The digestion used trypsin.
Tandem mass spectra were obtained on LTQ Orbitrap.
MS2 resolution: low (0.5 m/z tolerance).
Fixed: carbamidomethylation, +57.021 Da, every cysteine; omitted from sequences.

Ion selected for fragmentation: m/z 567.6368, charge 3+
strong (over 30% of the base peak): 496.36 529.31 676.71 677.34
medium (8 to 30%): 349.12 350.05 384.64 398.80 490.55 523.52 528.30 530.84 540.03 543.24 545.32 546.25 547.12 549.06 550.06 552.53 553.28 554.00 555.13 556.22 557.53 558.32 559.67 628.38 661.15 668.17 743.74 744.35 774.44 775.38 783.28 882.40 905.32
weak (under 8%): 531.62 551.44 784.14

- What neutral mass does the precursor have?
  1699.889 Da, the result of (m/z minus 1.00728) times 3.

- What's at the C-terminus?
  Lysine, K.

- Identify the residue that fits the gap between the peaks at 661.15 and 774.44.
  A residue mass of 113.08, that of leucine or isoleucine (L/I), matches the observed gap of 113.29.

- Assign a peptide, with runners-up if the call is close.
  DVK(+6.02)PHNVMIDHQQK(+6.02) (very strong)

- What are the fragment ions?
  349.12 (b3 or b6++), 398.80 (b7++), 496.36 (y12+++), 528.30 (y4-H2O), 529.31 (y13+++), 546.25 (y4), 559.67 (y9++), 628.38 (y10++), 661.15 (y5), 676.71 (y11++), 743.74 (y12++), 774.44 (y6), 775.38 (y6 iso1), 905.32 (y7)

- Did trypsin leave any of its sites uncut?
  There are none.

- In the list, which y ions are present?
  y4, y5, y6, y7, y9, y10, y11, y12 and y13.

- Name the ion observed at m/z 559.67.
  m/z 559.67 is assigned as y9++, that is, the last 9 residues (NVMIDHQQK), charge 2+.

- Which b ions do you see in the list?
  b7.